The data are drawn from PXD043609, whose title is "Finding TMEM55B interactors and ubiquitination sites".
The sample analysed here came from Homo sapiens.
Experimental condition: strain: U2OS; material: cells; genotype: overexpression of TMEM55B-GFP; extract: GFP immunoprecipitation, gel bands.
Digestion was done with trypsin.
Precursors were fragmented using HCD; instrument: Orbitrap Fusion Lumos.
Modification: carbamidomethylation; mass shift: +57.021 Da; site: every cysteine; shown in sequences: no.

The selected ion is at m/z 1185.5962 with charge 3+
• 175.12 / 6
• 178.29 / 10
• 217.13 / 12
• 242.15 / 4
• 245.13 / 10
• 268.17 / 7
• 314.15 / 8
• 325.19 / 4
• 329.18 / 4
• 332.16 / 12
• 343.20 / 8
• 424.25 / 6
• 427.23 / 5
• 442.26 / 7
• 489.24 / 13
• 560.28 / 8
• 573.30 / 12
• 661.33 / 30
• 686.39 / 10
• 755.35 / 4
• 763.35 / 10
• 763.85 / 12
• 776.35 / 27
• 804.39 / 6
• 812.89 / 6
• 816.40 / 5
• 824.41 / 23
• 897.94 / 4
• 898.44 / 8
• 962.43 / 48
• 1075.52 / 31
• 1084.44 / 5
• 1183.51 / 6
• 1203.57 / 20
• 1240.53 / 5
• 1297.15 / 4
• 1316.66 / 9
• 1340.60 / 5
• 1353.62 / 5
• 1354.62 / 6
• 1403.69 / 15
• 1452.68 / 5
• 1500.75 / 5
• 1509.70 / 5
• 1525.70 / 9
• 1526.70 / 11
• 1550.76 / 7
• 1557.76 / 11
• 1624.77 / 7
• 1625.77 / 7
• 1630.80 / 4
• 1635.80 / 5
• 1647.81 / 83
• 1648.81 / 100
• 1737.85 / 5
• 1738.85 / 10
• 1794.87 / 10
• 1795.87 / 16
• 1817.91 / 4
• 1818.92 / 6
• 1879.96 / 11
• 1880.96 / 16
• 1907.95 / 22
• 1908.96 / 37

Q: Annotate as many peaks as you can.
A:
* 1648.81 = y(14) isotope
* 1647.81 = y(14)
* 962.43 = y(8)
* 1908.96 = b(17) isotope
* 1075.52 = y(9)
* 661.33 = y(6)
* 776.35 = y(7)
* 824.41 = y(14)^2
* 1907.95 = b(17)
* 1203.57 = y(10)
* 1880.96 = a(17) isotope
* 1795.87 = b(16) isotope
* 1403.69 = y(12)
* 489.24 = y(4)
* 217.13 = int PF-CO
* 332.16 = int PFS
* 573.30 = int PFSLQ
* 763.85 = b(13)^2 isotope
* 1879.96 = a(17)
* 1526.70 = b(13) isotope
* 1794.87 = b(16)
* 1738.85 = b(15) isotope
* 245.13 = int PF
* 686.39 = int PFSLQL
* 763.35 = b(13)^2
* 1525.70 = b(13)
* 1316.66 = y(11)
* 560.28 = y(5)
* 314.15 = int PFS-H2O
* 343.20 = b(4)
* 898.44 = b(16)^2 isotope
* 442.26 = b(5)
* 1625.77 = b(14) isotope
* 268.17 = b(3)-H2O
* 1550.76 = y(13)
* 1624.77 = b(14)
* 1818.92 = y(16) isotope
* 175.12 = y(1)
* 812.89 = b(14)^2
* 424.25 = b(5)-H2O
* 1737.85 = b(15)
* 325.19 = b(4)-H2O
* 1817.91 = y(16)
* 1630.80 = y(14)-NH3
* 329.18 = int SLQ
* 897.94 = b(16)^2
* 242.15 = int LQ

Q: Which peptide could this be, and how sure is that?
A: ATIGVDFEMERFEVLGIPFSLQLWDTAGQER (very high)

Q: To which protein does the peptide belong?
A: Ras-related protein Rab-34 (RAB34, Q9BZG1), residues 83 to 113.

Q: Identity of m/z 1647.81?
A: The peak at m/z 1647.81 is y(14): the last 14 residues (PFSLQLWDTAGQER), charge 1+.